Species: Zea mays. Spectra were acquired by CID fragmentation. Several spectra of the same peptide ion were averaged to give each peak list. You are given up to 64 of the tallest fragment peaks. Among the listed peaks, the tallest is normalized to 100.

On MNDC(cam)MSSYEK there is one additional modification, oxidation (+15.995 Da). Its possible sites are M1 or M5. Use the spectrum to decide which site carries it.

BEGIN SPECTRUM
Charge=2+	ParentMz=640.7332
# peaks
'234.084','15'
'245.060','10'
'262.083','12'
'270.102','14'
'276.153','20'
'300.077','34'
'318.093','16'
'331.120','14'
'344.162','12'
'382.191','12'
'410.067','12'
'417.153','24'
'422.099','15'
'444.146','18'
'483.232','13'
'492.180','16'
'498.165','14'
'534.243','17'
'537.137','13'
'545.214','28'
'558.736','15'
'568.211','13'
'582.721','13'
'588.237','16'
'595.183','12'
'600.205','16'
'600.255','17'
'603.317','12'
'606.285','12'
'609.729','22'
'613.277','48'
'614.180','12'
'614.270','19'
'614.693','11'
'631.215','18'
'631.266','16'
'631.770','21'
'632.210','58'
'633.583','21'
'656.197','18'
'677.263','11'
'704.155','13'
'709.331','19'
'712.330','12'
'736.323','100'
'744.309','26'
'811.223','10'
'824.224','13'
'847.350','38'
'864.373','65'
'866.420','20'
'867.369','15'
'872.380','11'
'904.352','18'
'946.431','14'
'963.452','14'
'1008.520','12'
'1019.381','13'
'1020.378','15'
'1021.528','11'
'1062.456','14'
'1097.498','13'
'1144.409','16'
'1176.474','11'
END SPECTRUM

The site is M1, that is, M(ox)NDC(cam)MSSYEK. Checked against y6 at 744.309, y7 at 904.352 and y8 at 1019.381: M1 fits, no fit for M5.

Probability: 99%
Assigned peaks: 234.084 [a2]; 245.060 [b2-NH3]; 262.083 [b2]; 276.153 [y2]; 537.137 [b4]; 613.277 [y5]; 614.270 [y5 M+1]; 632.210 [p-NH3^2+]; 744.309 [y6]; 824.224 [b7-H2O]; 904.352 [y7]; 1019.381 [y8]; 1020.378 [y8 M+1]